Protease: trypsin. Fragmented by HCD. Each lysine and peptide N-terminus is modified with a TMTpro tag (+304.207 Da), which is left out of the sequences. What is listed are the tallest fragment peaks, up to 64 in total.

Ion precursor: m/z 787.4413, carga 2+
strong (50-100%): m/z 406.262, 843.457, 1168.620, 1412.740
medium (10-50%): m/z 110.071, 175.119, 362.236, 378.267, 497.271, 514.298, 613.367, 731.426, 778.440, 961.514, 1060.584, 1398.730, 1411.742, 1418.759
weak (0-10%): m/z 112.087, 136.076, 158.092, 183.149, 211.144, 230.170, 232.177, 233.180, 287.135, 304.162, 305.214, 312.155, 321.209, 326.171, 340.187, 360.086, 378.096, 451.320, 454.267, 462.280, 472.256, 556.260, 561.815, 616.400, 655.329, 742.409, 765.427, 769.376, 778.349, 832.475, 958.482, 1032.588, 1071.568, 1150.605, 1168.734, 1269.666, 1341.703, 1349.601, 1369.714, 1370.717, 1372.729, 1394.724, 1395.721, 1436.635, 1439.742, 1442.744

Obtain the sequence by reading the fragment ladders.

The precursor is at m/z 787.4413, its charge is 2+, and its neutral mass is 1572.868 Da.

y ladder, starting at 19.018 for water plus a proton, read from the C-terminus:
y1 175.119: +156.101 = R
y2 304.162: +129.043 = E
y4 514.298: +210.136 = maybe L/I + P; order not shown
y5 613.367: +99.069 = V
y6 742.409: +129.042 = E
y7 843.457: +101.048 = T
y8 958.482: +115.025 = D
y9 1071.568: +113.086 = L/I
y10 1168.620: +97.052 = P
End of the y ladder to MH+: 405.26 = T with the terminal +304.21

b ions: N-terminus first, starting mass one proton (1.007):
b1 406.262: +405.255 = T with the terminal +304.21
b3 616.400: +210.138 = maybe L/I + P; order not shown
b4 731.426: +115.026 = D
b5 832.475: +101.049 = T
b6 961.514: +129.039 = E
b7 1060.584: +99.070 = V

Sequence with mass gaps: TPLDTEV{210.136}ER. Mass does not tell L from I, so L stands for either.

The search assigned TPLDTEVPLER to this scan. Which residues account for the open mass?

- PL: calculated 210.137, observed 210.136
Peptide mass: 1572.868 Da (calculated).

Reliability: 99%
Explained peaks: 112.09 (imm. R-17); 158.09 (y1-17); 175.12 (y1); 183.15 (int PL-28); 211.14 (int PL); 287.14 (y2-17); 304.16 (y2); 305.21 (tag ion); 326.17 (int PLD); 340.19 (int PLE); 378.27 (a1); 406.26 (b1); 497.27 (y4-17); 514.30 (y4); 556.26 (int PLDTE); 613.37 (y5); 616.40 (b3); 655.33 (int PLDTEV); 731.43 (b4); 742.41 (y6); 778.44 (p-18^2); 832.48 (b5); 843.46 (y7); 958.48 (y8); 961.51 (b6); 1032.59 (a7); 1060.58 (b7); 1071.57 (y9); 1150.61 (y10-18); 1168.62 (y10)